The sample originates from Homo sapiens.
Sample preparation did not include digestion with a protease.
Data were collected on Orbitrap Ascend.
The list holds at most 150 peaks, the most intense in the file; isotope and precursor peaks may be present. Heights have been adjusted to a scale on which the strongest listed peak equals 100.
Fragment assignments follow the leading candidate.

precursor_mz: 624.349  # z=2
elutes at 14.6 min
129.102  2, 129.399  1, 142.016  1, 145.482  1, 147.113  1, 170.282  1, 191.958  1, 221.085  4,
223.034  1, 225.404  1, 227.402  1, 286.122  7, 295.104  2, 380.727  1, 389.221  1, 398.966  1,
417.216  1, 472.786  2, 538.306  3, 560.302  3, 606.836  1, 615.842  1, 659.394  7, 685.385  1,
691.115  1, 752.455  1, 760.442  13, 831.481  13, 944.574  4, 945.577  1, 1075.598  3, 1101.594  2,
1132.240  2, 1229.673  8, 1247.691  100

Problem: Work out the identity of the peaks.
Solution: 129.102 is y1-H2O+, 147.113 is y1+, 286.122 is b3-H2O+, 380.727 is y7++, 389.221 is a4+, 417.216 is b4+, 472.786 is y9++, 538.306 is y10++, 659.394 is y6+, 760.442 is y7+, 831.481 is y8+, 1075.598 is y10+, 1101.594 is b11+, 1247.691 is p+

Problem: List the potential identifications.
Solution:
  ATMLATGGNRKK (very high, 99%)

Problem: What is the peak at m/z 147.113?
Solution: Ion: y1+. m/z: 147.113. Corresponds to the last residue (K), charge 1+.